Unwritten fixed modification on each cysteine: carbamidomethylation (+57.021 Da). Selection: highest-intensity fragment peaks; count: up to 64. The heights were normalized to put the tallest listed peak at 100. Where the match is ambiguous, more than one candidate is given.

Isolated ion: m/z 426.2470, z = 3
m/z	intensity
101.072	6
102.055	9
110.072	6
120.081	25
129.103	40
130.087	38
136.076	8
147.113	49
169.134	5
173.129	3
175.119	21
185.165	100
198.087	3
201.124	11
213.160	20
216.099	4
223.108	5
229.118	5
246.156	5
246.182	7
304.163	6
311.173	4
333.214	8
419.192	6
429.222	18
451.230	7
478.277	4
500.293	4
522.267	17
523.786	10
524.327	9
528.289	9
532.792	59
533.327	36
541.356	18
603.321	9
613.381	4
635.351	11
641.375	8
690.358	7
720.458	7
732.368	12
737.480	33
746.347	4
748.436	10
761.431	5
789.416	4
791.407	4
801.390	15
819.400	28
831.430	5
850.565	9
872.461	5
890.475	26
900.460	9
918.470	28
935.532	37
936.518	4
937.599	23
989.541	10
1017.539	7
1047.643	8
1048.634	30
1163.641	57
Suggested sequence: LVEGFRLESVK
Confidence: very strong
Other contenders: n/a
Monoisotopic mass: 1275.7187 Da
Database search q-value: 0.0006
Observed mass: 1275.719 Da
Assigned peaks: 185.165 = a2, 532.792 = y9^2, 1163.641 = y10, 147.113 = y1, 129.103 = y1-H2O, 130.087 = y1-NH3, 935.532 = y8, 120.081 = imm F, 213.160 = b2, 201.124 = internal VE-CO, 523.786 = y9-H2O^2, 102.055 = imm E, 333.214 = y3, 246.182 = y2, 229.118 = internal VE

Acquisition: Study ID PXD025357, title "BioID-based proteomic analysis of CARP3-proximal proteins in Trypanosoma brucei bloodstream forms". The sample derives from Trypanosoma brucei. Conditions of this sample: material: cells; time: bloodstream form. For digestion, trypsin was used. Spectra from Q Exactive. The software merged each recognised isotope cluster into one peak at charge 1.